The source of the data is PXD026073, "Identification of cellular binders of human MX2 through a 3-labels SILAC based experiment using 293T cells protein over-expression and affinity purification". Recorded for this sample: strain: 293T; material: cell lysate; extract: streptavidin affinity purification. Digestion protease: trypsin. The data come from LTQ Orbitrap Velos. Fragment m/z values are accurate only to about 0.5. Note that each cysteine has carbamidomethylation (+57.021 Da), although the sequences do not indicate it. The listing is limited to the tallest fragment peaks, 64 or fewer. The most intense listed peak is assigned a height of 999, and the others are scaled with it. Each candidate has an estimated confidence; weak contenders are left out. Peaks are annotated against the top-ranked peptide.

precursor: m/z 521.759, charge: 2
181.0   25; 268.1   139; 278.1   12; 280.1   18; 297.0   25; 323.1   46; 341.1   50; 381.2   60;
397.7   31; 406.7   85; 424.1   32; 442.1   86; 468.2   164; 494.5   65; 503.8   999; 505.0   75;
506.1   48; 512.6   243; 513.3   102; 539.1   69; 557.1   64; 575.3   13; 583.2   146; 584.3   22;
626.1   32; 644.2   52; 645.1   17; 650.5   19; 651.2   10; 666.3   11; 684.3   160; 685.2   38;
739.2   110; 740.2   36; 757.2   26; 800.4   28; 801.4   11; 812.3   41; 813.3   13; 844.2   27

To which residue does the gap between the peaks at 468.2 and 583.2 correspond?
The gap amounts to 115.0; the matching residue is aspartate (D) at residue mass 115.0.

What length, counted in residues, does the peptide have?
Number of residues: 9.

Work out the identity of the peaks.
512.6 [precursor-H2O(2+)]; 468.2 [y4]; 684.3 [y6]; 583.2 [y5]; 268.1 [y2]; 442.1 [b4-H2O]; 406.7 [y7(2+)]; 557.1 [b5-H2O]; 381.2 [y3]; 644.2 [b6-H2O]; 341.1 [b3-H2O]; 812.3 [y7]; 685.2 [y6 isotope]; 844.2 [b8-H2O]; 757.2 [b7-H2O]; 181.0 [y1]; 584.3 [y5 isotope]; 813.3 [y7 isotope]; 575.3 [b5]; 666.3 [y6-H2O]

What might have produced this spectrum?
ETQTDSISR(+6.02) 99%

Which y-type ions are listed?
y1, y2, y3, y4, y5, y6 and y7.

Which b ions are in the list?
b5.

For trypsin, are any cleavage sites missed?
There are none.

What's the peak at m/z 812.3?
Ion y7 is the peak at m/z 812.3: the last 7 residues (QTDSISR), charge 1+.